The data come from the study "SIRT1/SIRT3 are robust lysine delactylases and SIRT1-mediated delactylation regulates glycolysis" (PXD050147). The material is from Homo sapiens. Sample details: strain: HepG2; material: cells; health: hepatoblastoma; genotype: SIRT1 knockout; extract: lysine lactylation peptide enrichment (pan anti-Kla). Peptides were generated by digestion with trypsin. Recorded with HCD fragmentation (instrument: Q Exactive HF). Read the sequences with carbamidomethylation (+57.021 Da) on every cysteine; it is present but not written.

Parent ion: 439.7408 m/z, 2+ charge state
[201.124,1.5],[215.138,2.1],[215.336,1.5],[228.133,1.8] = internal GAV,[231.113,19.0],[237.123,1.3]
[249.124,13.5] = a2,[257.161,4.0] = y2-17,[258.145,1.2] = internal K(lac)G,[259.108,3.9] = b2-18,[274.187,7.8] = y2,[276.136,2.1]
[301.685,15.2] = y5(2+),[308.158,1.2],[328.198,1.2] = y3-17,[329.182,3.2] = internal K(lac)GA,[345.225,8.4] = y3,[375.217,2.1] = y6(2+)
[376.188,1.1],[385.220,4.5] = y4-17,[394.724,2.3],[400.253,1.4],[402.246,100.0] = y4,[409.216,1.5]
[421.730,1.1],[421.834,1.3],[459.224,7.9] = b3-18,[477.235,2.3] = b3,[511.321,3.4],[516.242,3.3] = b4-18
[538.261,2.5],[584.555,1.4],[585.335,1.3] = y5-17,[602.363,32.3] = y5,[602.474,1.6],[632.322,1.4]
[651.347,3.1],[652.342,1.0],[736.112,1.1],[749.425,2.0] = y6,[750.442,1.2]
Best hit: EFK(lac)GAVR
Chance of being right: 75%
Also possible: none found
Neutral mass: 877.467 Da